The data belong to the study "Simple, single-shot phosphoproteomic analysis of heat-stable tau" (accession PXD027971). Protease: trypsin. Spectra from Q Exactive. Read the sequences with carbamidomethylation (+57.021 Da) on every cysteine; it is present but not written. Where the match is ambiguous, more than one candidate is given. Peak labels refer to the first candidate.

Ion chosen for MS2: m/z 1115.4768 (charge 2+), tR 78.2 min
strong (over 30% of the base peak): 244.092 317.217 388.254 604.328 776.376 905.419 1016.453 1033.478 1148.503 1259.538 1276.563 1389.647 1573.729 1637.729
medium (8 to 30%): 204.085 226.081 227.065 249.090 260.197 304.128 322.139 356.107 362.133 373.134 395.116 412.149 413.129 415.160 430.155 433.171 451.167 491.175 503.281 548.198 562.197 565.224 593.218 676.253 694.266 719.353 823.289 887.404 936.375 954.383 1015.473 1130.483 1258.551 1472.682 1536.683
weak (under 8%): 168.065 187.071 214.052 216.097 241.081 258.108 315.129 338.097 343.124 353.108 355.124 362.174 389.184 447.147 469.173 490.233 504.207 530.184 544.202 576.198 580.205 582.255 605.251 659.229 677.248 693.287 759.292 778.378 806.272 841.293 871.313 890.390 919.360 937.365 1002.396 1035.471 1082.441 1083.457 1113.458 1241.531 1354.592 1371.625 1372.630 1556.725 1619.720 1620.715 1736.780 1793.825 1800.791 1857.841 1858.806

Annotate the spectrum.
ion	m/z
int. EG	187.071
a2	216.097
b2-18	226.081
b2-17	227.065
b2	244.092
int. TM(ox)	249.090
int. QE	258.108
y2	260.197
int. GYT-18	304.128
int. QEG	315.129
y3	317.217
int. GYT	322.139
b3-18	355.124
b3-17	356.107
int. TM(ox)L	362.174
b3	373.134
y4	388.254
int. M(ox)LQ	389.184
b4-18	412.149
b4-17	413.129
b4	430.155
int. GYTM(ox)	469.173
int. TM(ox)LQ	490.233
y5	503.281
int. M(ox)LQD	504.207
a5	565.224
b5	593.218
y6	604.328
b6-18	676.253
b6	694.266
y7	719.353
y8	776.376
b7-18	823.289
b7	841.293
y9-18	887.404
b8-64	890.390
y9	905.419
b8-18	936.375
b8-17	937.365
b8	954.383
y10-18	1015.473
y10-17	1016.453
y10	1033.478
b9	1082.441
y11-18	1130.483
y11	1148.503
y12-18	1258.551
y12-17	1259.538
y12	1276.563
y13-18	1371.625
y13-17	1372.630
y13	1389.647
y14-64	1472.682
y14	1536.683
y15-64	1573.729
y15-18	1619.720
y15-18 13C	1620.715
y15	1637.729
y16-64	1736.780
y16	1800.791

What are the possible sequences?
DQEGYTM(ox)LQDQEGDTDAGLK (very high)

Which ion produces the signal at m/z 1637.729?
Assignment for m/z 1637.729: y15, i.e. the last 15 residues (TMLQDQEGDTDAGLK), charge 1+.

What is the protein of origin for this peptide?
Microtubule-associated protein tau (MAPT, P57786, Macaca mulatta), residues 25 to 44; it is shared, with other genes numbering 1.

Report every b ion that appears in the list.
b2, b3, b4, b5, b6, b7, b8 and b9.

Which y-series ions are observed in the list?
y2, y3, y4, y5, y6, y7, y8, y9, y10, y11, y12, y13, y14, y15 and y16.